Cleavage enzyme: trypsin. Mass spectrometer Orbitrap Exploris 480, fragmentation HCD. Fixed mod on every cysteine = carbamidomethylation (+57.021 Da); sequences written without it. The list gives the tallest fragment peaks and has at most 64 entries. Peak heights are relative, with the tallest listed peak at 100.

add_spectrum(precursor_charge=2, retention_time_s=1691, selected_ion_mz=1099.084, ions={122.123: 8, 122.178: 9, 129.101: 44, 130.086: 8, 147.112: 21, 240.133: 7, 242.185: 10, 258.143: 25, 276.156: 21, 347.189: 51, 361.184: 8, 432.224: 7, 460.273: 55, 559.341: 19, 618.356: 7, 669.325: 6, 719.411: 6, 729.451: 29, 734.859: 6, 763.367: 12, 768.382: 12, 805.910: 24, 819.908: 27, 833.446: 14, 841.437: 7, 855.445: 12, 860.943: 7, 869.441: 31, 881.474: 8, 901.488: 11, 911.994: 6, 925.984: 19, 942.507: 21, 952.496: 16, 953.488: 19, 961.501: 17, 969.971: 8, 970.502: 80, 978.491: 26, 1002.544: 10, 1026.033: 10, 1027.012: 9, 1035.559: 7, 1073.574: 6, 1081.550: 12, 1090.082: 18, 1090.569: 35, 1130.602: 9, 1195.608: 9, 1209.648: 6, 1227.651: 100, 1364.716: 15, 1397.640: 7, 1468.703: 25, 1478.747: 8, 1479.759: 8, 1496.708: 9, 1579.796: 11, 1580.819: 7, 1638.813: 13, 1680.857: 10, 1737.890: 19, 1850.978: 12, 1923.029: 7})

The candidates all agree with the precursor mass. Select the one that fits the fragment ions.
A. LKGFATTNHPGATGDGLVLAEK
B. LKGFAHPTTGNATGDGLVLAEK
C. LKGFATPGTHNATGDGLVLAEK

Option A: LKGFATTNHPGATGDGLVLAEK. Matched b and y ions stand at 33 for A, 24 for B and 26 for C.

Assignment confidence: firm, 99%
Marked peaks: {"y1 +K": 147.112, "y2 +E": 276.156, "y3 +A": 347.189, "y4 +L": 460.273, "y5 +V": 559.341, "y7 +GL": 729.451, "y9 +GD": 901.488, "y10 +T": 1002.544, "y11 +A": 1073.574, "y12 +G": 1130.602, "y13 +P": 1227.651, "y14 +H": 1364.716, "y15 +N": 1478.747, "y16 +T": 1579.796, "y17 +T": 1680.857, "y20++ +GFA": 978.491, "b2 +LK": 242.185, "b6": 618.356, "b7 +T": 719.411, "b8 +N": 833.446, "b9 +H": 970.502, "b12 +PGA": 1195.608, "b15 +TGD": 1468.703, "b15++": 734.859, "b16++ +G": 763.367, "b17 +L": 1638.813, "b17++": 819.908, "b18 +V": 1737.890, "b18++": 869.441, "b19 +L": 1850.978, "b19++": 925.984, "b20++ +A": 961.501, "b21++ +E": 1026.033, "y1-H2O": 129.101, "y1-NH3": 130.086, "y2-H2O": 258.143, "y13-H2O": 1209.648, "y20-NH3++": 969.971, "b9-H2O": 952.496, "b9-NH3": 953.488, "b18-NH3++": 860.943, "a9": 942.507, "precursor-H2O++": 1090.082, "precursor-NH3++": 1090.569, "y15 M+1": 1479.759}